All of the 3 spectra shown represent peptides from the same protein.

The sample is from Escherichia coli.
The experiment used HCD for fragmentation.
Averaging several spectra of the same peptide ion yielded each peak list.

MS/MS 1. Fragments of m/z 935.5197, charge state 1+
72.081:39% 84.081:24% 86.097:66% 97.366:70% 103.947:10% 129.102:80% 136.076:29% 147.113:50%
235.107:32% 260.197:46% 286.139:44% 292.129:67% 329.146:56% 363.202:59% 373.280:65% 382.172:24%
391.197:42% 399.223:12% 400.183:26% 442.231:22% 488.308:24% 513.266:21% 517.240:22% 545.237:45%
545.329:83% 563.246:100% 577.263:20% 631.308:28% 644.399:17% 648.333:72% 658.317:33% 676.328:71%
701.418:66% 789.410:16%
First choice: YAGVGDIIK
Conf.: 99%
Identified fragments: [(147.11, "y1"), (260.20, "y2"), (373.28, "y3"), (488.31, "y4"), (545.33, "y5"), (644.40, "y6"), (701.42, "y7"), (235.11, "b2"), (292.13, "b3"), (391.20, "b4"), (563.25, "b6"), (676.33, "b7"), (789.41, "b8"), (129.10, "y1-H2O"), (545.24, "b6-H2O"), (658.32, "b7-H2O"), (363.20, "a4"), (648.33, "a7"), (286.14, "internal-GDI"), (329.15, "internal-GVGD"), (399.22, "internal-GDII"), (72.08, "V immonium"), (84.08, "K-NH3 immonium"), (86.10, "L/I immonium"), (136.08, "Y immonium")]

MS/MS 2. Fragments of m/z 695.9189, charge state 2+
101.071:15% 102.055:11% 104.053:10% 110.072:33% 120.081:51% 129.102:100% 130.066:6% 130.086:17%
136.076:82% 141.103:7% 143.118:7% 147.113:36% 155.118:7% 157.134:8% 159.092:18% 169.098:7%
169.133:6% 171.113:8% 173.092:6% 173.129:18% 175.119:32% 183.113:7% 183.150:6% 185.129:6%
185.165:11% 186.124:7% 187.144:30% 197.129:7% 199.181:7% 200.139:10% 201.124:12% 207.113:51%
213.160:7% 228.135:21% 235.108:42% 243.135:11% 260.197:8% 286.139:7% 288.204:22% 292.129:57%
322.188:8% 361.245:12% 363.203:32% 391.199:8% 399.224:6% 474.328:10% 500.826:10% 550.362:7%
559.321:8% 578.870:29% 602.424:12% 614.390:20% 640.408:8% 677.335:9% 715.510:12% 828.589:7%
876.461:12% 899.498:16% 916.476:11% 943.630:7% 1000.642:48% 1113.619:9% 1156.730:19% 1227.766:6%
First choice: YAGVGDIIKITIK
Conf.: 99%
Identified fragments: [(147.11, "y1"), (260.20, "y2"), (361.25, "y3"), (474.33, "y4"), (602.42, "y5"), (715.51, "y6"), (828.59, "y7"), (943.63, "y8"), (1000.64, "y9"), (500.83, "y9 2+"), (550.36, "y10 2+"), (1156.73, "y11"), (578.87, "y11 2+"), (1227.77, "y12"), (614.39, "y12 2+"), (235.11, "b2"), (292.13, "b3"), (391.20, "b4"), (129.10, "y1-H2O"), (130.09, "y1-NH3"), (899.50, "b9-H2O"), (1113.62, "b11-H2O"), (207.11, "a2"), (363.20, "a4"), (228.14, "internal-AGV"), (286.14, "internal-GDI"), (399.22, "internal-GDII"), (136.08, "Y immonium")]

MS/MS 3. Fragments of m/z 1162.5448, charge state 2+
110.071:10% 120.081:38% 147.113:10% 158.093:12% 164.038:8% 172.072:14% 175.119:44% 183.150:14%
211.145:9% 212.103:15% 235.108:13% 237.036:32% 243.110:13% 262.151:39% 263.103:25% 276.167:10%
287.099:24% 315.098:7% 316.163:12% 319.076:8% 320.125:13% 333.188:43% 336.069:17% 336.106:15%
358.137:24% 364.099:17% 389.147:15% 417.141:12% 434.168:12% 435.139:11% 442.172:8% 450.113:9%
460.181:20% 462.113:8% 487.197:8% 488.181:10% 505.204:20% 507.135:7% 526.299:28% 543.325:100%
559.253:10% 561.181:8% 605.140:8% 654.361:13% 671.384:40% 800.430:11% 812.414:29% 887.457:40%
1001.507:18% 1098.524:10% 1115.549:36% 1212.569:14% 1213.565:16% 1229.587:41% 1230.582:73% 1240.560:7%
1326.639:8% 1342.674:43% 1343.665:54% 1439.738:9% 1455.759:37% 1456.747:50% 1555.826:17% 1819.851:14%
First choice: FDGNAC(hex)VLLNNNSEQPIGTR
Conf.: 99%
Identified fragments: [(175.12, "y1"), (276.17, "y2"), (333.19, "y3"), (543.33, "y5"), (671.38, "y6"), (800.43, "y7"), (887.46, "y8"), (1001.51, "y9"), (1115.55, "y10"), (1229.59, "y11"), (1342.67, "y12"), (1455.76, "y13"), (263.10, "b2"), (320.13, "b3"), (434.17, "b4"), (505.20, "b5"), (158.09, "y1-NH3"), (316.16, "y3-NH3"), (526.30, "y5-NH3"), (654.36, "y6-NH3"), (1098.52, "y10-NH3"), (1212.57, "y11-NH3"), (417.14, "b4-NH3"), (487.20, "b5-H2O"), (488.18, "b5-NH3"), (235.11, "a2"), (172.07, "internal-GN"), (183.15, "internal-PI-CO"), (211.15, "internal-PI"), (243.11, "internal-GNA"), (287.10, "internal-DGN"), (358.14, "internal-DGNA"), (120.08, "F immonium"), (1213.57, "y11-NH3 M+1"), (1343.67, "y12 M+1"), (1456.75, "y13 M+1")]

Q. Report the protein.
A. Large ribosomal subunit protein uL14 (rplN, P0ADY3).

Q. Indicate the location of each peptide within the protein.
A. YAGVGDIIK (32-40), YAGVGDIIKITIK (32-44), FDGNACVLLNNNSEQPIGTR (79-98).

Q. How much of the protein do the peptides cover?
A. That is 33 of 123 residues, so 27%.